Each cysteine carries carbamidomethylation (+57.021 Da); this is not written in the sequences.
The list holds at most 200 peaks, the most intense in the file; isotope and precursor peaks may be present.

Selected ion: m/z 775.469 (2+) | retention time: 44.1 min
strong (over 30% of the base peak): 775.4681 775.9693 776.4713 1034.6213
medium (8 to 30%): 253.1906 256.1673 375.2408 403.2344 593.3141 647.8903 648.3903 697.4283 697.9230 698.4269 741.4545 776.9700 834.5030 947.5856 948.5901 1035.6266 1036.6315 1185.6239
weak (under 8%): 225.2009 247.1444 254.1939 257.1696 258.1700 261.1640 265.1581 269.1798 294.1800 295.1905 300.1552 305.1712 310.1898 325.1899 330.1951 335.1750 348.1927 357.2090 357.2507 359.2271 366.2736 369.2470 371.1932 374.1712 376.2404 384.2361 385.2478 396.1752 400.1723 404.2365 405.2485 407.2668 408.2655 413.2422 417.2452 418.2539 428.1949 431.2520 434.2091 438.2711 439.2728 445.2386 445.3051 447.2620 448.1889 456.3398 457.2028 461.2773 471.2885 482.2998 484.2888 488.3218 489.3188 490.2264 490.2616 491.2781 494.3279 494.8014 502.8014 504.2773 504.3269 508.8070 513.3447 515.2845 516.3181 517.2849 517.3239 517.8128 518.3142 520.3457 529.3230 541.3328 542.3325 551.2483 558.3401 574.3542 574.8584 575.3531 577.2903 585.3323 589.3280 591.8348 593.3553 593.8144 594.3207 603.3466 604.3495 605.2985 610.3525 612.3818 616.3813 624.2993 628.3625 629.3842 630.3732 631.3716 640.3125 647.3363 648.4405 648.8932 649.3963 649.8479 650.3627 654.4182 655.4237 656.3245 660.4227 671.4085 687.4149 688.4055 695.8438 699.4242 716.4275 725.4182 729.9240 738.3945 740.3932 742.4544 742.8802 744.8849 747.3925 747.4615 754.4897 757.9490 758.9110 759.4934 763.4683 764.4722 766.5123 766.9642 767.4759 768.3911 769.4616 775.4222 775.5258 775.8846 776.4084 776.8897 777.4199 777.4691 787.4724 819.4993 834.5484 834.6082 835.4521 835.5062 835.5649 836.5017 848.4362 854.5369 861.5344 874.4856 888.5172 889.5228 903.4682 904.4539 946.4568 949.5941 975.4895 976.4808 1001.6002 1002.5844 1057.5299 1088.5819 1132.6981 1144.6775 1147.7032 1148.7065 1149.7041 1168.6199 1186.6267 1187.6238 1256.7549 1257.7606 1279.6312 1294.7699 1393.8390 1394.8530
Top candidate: GVVFISIADKLLFK
Confidence: confident
Intensity explained: 63%
What each peak is: 294.1800 -> y2; 407.2668 -> y3; 520.3457 -> y4; 648.4405 -> y5; 763.4683 -> y6; 834.5030 -> y7; 947.5856 -> y8; 1034.6213 -> y9; 517.8128 -> y9++; 1147.7032 -> y10; 574.3542 -> y10++; 1294.7699 -> y11; 647.8903 -> y11++; 1393.8390 -> y12; 697.4283 -> y12++; 256.1673 -> b3; 403.2344 -> b4; 516.3181 -> b5; 603.3466 -> b6; 716.4275 -> b7; 787.4724 -> b8; 1256.7549 -> b12; 508.8070 -> y9-H2O++; 585.3323 -> b6-H2O; 769.4616 -> b8-H2O; 488.3218 -> a5; 575.3531 -> a6; 766.9642 -> precursor-NH3++; 775.4681 -> precursor++; 247.1444 -> internal VF; 300.1552 -> internal IAD; 348.1927 -> internal FIS; 357.2090 -> internal DKL; 461.2773 -> internal FISI; 257.1696 -> b3 isotope; 404.2365 -> b4 isotope; 518.3142 -> y9++ isotope; 574.8584 -> y10++ isotope; 604.3495 -> b6 isotope; 648.3903 -> y11++ isotope; 648.8932 -> y11++ 2nd isotope; 649.3963 -> y11++ 3rd isotope; 764.4722 -> y6 isotope; 775.9693 -> precursor++ isotope; 776.4713 -> precursor++ 2nd isotope; 776.9700 -> precursor++ 3rd isotope; 948.5901 -> y8 isotope; 949.5941 -> y8 2nd isotope; 1035.6266 -> y9 isotope; 1036.6315 -> y9 2nd isotope; 1148.7065 -> y10 isotope; 1149.7041 -> y10 2nd isotope; 1257.7606 -> b12 isotope; 1394.8530 -> y12 isotope

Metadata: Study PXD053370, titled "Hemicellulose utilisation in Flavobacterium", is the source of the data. Species sampled: Flavobacterium sp. F52. Conditions of this sample: strain: DSM2064 (UW101); material: whole cells; medium: minimal A medium with xyloglucan. The proteins had been digested by trypsin. The experiment used Orbitrap Fusion as its mass spectrometer.